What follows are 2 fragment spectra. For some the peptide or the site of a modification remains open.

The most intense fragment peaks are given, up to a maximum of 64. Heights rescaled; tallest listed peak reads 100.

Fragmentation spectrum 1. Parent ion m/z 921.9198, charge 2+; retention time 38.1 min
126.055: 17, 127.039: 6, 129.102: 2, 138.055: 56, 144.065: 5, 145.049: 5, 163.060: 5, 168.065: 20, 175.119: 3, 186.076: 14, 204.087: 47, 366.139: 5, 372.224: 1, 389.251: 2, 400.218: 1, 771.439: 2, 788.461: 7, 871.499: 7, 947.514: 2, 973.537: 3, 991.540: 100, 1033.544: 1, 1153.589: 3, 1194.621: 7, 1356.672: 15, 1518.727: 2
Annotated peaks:
ion	m/z
y1 +R	175.119
y3 +TL	389.251
b4	400.218
y3-NH3	372.224
HexNAc fragment oxonium	138.055
HexNAc fragment oxonium	144.065
HexNAc-2H2O oxonium	168.065
HexNAc-H2O oxonium	186.076
HexNAc oxonium	204.087
HexHexNAc oxonium	366.139
Y0	788.461
Y1	991.540
Y2	1194.621
Y3	1356.672
Y4	1518.727
Interpretation: ATN[Glycan:HexNAc2Hex4]ITLR
Match probability: 90%
PTMs: an N-glycan of composition HexNAc2Hex4 on N3

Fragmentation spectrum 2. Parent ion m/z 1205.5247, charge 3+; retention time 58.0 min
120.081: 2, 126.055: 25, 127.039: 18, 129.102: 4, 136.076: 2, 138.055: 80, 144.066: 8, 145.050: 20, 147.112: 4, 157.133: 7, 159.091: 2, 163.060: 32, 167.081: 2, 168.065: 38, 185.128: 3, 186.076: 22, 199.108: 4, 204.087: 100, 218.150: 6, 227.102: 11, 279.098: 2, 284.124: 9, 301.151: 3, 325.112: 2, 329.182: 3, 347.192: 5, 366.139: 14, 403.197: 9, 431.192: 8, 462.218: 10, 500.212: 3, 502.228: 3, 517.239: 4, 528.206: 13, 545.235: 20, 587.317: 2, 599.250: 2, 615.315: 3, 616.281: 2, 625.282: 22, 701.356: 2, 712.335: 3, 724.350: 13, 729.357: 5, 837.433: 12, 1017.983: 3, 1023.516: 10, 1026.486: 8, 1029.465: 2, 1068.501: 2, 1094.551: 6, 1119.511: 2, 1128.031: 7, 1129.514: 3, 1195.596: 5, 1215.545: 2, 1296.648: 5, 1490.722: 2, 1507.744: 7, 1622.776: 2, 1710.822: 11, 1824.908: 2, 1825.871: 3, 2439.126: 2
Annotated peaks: no ion series assigned
Interpretation: no peptide assigned

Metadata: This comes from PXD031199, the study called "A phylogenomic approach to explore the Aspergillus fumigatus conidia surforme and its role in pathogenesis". Trypsin shaving of 1e9 conidia for 5 min at 37 C, filtered, acidified, dried; nanoLC (C18, 90 min gradient) on Q Exactive HF, Top15 DDA, positive mode. Sample conditions: material: conidial surface peptides (trypsin shaving); medium: potato dextrose agar. Peptides were produced with trypsin as the protease. The spectra were recorded on Q Exactive HF.